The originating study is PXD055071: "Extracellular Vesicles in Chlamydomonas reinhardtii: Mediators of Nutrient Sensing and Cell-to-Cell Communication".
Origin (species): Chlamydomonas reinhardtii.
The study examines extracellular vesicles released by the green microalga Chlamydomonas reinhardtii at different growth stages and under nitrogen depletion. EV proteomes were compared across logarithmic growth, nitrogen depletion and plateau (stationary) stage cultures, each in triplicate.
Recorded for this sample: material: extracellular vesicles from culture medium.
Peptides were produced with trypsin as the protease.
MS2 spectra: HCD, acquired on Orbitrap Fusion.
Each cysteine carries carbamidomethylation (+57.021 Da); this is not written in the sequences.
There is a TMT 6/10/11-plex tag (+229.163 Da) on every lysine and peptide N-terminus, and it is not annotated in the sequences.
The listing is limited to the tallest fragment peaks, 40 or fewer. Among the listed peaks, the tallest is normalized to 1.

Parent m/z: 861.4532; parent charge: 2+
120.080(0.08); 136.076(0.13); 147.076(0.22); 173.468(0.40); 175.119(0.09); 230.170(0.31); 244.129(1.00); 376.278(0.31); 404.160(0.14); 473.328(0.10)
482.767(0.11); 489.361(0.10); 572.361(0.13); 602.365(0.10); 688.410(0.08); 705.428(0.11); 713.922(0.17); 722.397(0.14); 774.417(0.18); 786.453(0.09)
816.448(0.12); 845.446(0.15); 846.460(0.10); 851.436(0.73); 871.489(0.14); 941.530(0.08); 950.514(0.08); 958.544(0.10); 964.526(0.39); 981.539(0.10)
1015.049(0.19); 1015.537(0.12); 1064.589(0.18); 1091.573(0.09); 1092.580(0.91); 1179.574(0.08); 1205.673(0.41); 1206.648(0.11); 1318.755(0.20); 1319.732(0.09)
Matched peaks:
147.08	y1 +Q
244.13	y2 +P
404.16	y3 +C
722.40	b4
851.44	b5 +E
964.53	b6 +L
1092.58	b7 +Q
1205.67	b8 +I
1318.76	b9 +L
1064.59	a7
136.08	imm. Y
230.17	whole tag
Possible sequences:
#1 VEYTELQILCPQ (confidence 0.99)
Modified residues: only the fixed ones
Molecular formula: C74[13C]4H125N16[15N]O24S
Precursor mass error: +0.6 ppm
Explained intensity: 57%
Cleavages seen: 8 of 11
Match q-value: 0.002
Specificity: one end was not made by the enzyme
Order not shown by the fragments: V1-T4